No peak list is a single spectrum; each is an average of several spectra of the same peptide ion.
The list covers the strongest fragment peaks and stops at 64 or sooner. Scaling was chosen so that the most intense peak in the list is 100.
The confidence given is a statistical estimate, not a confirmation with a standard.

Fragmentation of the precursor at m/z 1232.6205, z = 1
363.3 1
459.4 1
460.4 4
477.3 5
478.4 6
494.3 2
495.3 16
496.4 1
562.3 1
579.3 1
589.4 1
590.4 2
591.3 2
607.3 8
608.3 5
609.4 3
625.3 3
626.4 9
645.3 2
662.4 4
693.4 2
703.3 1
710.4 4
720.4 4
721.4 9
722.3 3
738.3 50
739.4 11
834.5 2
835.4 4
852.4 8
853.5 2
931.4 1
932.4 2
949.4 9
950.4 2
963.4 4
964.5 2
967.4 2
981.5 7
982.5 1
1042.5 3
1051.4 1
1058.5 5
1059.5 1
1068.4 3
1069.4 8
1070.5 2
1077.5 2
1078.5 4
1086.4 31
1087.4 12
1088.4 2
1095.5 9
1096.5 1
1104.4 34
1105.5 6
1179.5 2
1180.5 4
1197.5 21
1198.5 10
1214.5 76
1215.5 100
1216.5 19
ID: HNELLMPNHK [0.99]
Mods: none
Chemical formula: C53H85N17O15S
Monoisotopic mass: 1231.6132 Da
Cleavages seen: 7 of 9
Species: Gallus gallus
Order taken from the database: P7-N8
Fragment annotation:
363.3 1 n/a
459.4 1 n/a
460.4 4 n/a
477.3 5 n/a
478.4 6 n/a
494.3 2 n/a
495.3 16 y4
496.4 1 y4 M+1
562.3 1 n/a
579.3 1 n/a
589.4 1 n/a
590.4 2 n/a
591.3 2 n/a
607.3 8 b5
608.3 5 n/a
609.4 3 n/a
625.3 3 n/a
626.4 9 y5
645.3 2 n/a
662.4 4 n/a
693.4 2 n/a
703.3 1 n/a
710.4 4 n/a
720.4 4 b6-H2O
721.4 9 n/a
722.3 3 n/a
738.3 50 b6
739.4 11 n/a
834.5 2 n/a
835.4 4 n/a
852.4 8 y7
853.5 2 y7 M+1
931.4 1 n/a
932.4 2 n/a
949.4 9 b8
950.4 2 b8 M+1
963.4 4 n/a
964.5 2 n/a
967.4 2 n/a
981.5 7 y8
982.5 1 y8 M+1
1042.5 3 n/a
1051.4 1 n/a
1058.5 5 n/a
1059.5 1 n/a
1068.4 3 n/a
1069.4 8 n/a
1070.5 2 n/a
1077.5 2 n/a
1078.5 4 n/a
1086.4 31 b9
1087.4 12 b9 M+1
1088.4 2 n/a
1095.5 9 y9
1096.5 1 y9 M+1
1104.4 34 n/a
1105.5 6 n/a
1179.5 2 n/a
1180.5 4 n/a
1197.5 21 n/a
1198.5 10 n/a
1214.5 76 parent-H2O
1215.5 100 parent-NH3
1216.5 19 n/a

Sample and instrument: The sample comes from Gallus gallus. Fragmented by CID. The fragment scans are low resolution (about ±0.5 m/z).